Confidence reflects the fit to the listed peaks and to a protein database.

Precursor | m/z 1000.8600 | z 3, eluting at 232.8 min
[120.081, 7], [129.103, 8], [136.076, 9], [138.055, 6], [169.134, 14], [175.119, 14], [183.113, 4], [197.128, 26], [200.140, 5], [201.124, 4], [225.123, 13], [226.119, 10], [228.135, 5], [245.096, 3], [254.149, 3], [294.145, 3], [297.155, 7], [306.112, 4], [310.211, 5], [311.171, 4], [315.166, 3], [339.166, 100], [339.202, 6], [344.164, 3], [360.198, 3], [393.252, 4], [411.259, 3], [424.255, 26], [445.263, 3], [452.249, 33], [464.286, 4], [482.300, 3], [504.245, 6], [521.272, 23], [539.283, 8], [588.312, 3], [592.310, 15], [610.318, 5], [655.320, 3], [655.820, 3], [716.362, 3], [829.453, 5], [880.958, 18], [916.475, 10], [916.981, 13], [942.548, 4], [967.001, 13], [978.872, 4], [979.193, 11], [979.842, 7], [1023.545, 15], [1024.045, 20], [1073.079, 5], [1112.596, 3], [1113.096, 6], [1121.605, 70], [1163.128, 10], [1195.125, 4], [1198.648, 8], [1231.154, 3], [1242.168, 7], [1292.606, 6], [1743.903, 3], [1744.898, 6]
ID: Q(deam)LNLSAMPVLTAPQLIGLYIC(cam)EENRR
Estimated confidence: good, 85%
Also possible: QLN(deam)LSAMPVLTAPQLIGLYIC(cam)EENRR (speculative, 5%)
Chemical formula: C131H218N36O40S2; Calculated mass: 2999.5572 Da; Precursor mass error: +0.3 ppm; Backbone bonds with an ion: 9 of 25; Taxon: Homo sapiens
Assigned peaks under the best match:
m/z 175.119: y1
m/z 445.263: y3
m/z 655.320: y10^2
m/z 880.958: y14^2
m/z 916.475: y15^2
m/z 967.001: y16^2
m/z 1023.545: y17^2
m/z 1073.079: y18^2
m/z 1121.605: y19^2
m/z 1292.606: y10-NH3
m/z 1112.596: y19-H2O^2
m/z 1113.096: y19-NH3^2
m/z 225.123: b2-H2O
m/z 339.166: b3-H2O
m/z 452.249: b4-H2O
m/z 539.283: b5-H2O
m/z 610.318: b6-H2O
m/z 169.134: internal PV-CO
m/z 183.113: internal LS-H2O
m/z 197.128: internal PV
m/z 200.140: internal LN-CO
m/z 201.124: internal LS
m/z 226.119: internal PQ
m/z 228.135: internal LN
m/z 297.155: internal APQ
m/z 310.211: internal PVL
m/z 315.166: internal NLS
m/z 339.202: internal PQL
m/z 411.259: internal PVLT
m/z 482.300: internal PVLTA
m/z 136.076: imm. Y
m/z 655.820: y10^2+i
m/z 916.981: y15^2+i
m/z 1024.045: y17^2+i

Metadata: The analysed material came from Homo sapiens. Recorded for this sample: material: peripheral blood mononuclear cells; treatment: inflammatory stimulation plus dexamethasone; extract: nuclear proteins; method: Q Exactive LC-MS/MS. The proteins were cleaved with trypsin. Precursors were fragmented using HCD.